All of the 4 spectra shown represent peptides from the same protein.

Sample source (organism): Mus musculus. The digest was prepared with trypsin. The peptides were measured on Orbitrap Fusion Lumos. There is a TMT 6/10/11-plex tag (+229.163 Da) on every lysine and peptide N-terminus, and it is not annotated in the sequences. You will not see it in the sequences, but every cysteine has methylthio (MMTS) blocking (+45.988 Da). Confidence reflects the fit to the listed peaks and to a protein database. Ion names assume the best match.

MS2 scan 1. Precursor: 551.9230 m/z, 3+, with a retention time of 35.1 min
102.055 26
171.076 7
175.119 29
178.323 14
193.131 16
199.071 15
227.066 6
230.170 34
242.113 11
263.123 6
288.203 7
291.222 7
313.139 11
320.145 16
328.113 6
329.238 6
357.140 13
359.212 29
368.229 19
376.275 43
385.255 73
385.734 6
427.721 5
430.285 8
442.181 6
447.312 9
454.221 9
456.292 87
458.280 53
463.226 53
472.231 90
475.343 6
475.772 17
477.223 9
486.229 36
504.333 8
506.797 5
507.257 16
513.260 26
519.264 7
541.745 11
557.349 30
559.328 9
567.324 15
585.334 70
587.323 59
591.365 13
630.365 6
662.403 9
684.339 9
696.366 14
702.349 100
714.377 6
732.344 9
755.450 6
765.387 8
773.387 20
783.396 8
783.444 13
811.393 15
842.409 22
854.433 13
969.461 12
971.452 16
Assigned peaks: 175.119 (y1); 288.203 (y2); 385.255 (y3); 193.131 (y3²⁺); 456.292 (y4); 585.334 (y5); 714.377 (y6); 359.212 (b1); 458.280 (b2); 587.323 (b3); 702.349 (b4); 773.387 (b5); 368.229 (y3-NH3); 567.324 (y5-H2O); 696.366 (y6-H2O); 783.396 (y7-H3PO4); 854.433 (y8-H3PO4); 427.721 (y8-H3PO4²⁺); 969.461 (y9-H3PO4); 684.339 (b4-H2O); 842.409 (b6-H3PO4); 971.452 (b7-H3PO4); 430.285 (a2); 559.328 (a3); 519.264 (prec-H3PO4³⁺); 102.055 (immonium E); 230.170 (cleaved tag)
Sequence: EVEDAS[Phospho]EEAPLR, very strong, 99%

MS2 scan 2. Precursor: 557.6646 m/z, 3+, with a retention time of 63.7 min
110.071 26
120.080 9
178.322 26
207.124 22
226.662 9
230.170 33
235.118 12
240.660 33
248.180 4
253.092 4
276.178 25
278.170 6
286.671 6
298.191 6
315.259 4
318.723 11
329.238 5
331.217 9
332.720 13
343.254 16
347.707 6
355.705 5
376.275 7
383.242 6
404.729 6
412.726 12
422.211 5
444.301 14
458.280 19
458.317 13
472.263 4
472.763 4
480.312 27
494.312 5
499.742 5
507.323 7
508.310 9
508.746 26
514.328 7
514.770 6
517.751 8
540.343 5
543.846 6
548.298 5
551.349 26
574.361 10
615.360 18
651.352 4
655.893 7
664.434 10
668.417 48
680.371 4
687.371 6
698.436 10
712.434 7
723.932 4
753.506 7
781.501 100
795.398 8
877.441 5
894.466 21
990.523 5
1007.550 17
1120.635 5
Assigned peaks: 680.371 (y5); 795.398 (y6); 894.466 (y7); 1007.550 (y8); 1120.635 (y9); 343.254 (b1); 480.312 (b2); 240.660 (b2²⁺); 551.349 (b3); 276.178 (b3²⁺); 664.434 (b4); 332.720 (b4²⁺); 574.361 (b8²⁺); 655.893 (b9²⁺); 712.434 (b10²⁺); 877.441 (y7-NH3); 990.523 (y8-NH3); 315.259 (a1); 110.071 (immonium H); 230.170 (cleaved tag)
Sequence: IHALLVDRYLQT, very strong, 99%

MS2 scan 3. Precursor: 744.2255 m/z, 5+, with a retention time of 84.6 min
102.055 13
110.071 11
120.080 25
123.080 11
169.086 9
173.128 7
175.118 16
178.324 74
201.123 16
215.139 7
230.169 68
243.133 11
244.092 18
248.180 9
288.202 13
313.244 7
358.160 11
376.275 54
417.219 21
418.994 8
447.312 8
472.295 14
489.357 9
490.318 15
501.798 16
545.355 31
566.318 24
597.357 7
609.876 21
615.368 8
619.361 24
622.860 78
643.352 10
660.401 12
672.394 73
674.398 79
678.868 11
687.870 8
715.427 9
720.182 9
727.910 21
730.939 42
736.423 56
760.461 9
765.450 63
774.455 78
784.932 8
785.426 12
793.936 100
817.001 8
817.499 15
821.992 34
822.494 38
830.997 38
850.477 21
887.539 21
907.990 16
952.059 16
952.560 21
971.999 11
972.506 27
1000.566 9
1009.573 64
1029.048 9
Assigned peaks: 376.275 (y1); 490.318 (y2); 501.798 (y6²⁺); 566.318 (y7²⁺); 622.860 (y8²⁺); 672.394 (y9²⁺); 736.423 (y10²⁺); 793.936 (y11²⁺); 850.477 (y12²⁺); 907.990 (y13²⁺); 972.506 (y14²⁺); 1029.048 (y15²⁺); 472.295 (b2); 619.361 (b3); 545.355 (b5²⁺); 609.876 (b6²⁺); 674.398 (b7²⁺); 730.939 (b8²⁺); 774.455 (b9²⁺); 830.997 (b10²⁺); 887.539 (b11²⁺); 952.059 (b12²⁺); 1009.573 (b13²⁺); 727.910 (y10-NH3²⁺); 784.932 (y11-H2O²⁺); 785.426 (y11-NH3²⁺); 765.450 (b9-H2O²⁺); 821.992 (b10-H2O²⁺); 1000.566 (b13-H2O²⁺); 173.128 (int. IS-CO); 201.123 (int. IS); 215.139 (int. EI-CO); 243.133 (int. EI); 244.092 (int. N[Deamidated]Q); 358.160 (int. LED); 102.055 (immonium E); 120.080 (immonium F); 230.169 (cleaved tag); 822.494 (b10-H2O²⁺ 13C); 952.560 (b12²⁺ 13C)
Sequence: ELFLKEEISLLEDLN[Deamidated]QVIENRLENK, strong, 85% or ELFLKEEISLLEDLNQ[Deamidated]VIENRLENK, very weak, 15%
These differ only in where the modification sits.

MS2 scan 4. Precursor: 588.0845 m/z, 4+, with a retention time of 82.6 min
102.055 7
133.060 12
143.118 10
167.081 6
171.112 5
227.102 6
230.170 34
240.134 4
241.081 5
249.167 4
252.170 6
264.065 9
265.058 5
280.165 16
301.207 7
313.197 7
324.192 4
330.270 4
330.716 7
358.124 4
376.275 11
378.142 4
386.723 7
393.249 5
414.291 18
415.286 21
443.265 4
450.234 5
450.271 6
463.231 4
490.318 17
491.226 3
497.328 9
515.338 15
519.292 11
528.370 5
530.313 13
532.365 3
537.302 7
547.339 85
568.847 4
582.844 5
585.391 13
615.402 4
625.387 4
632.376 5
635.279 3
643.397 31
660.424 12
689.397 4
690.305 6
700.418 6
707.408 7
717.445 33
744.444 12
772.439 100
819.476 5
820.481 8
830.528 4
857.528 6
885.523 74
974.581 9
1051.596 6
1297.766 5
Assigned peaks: 133.060 (y1); 490.318 (y2); 547.339 (y3); 660.424 (y4); 330.716 (y4²⁺); 717.445 (y5); 830.528 (y6); 974.581 (y8); 301.207 (b1); 414.291 (b2); 515.338 (b3); 643.397 (b4); 772.439 (b5); 885.523 (b6); 530.313 (y3-NH3); 700.418 (y5-NH3); 497.328 (b3-H2O); 625.387 (b4-H2O); 1051.596 (b8-H3PO4); 615.402 (a4); 744.444 (a5); 857.528 (a6); 143.118 (int. LG-CO); 171.112 (int. LG); 265.058 (int. PS[Phospho]); 378.142 (int. LPS[Phospho]); 415.286 (int. GK); 491.226 (int. LPS[Phospho]L); 528.370 (int. LGK); 585.391 (int. GLGK); 635.279 (int. PS[Phospho]LLGS); 102.055 (immonium E); 230.170 (cleaved tag)
Sequence: AITQELPS[Phospho]LLGSIGLGKN, very strong, 98%

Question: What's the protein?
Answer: Sarcalumenin (Srl, Q7TQ48).

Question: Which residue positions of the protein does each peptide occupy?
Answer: EVEDASEEAPLR (21-32), ELFLKEEISLLEDLNQVIENRLENK (304-328), IHALLVDRYLQT (341-352), AITQELPSLLGSIGLGKN (433-450).

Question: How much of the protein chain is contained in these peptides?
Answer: 67 of 472 residues (14%).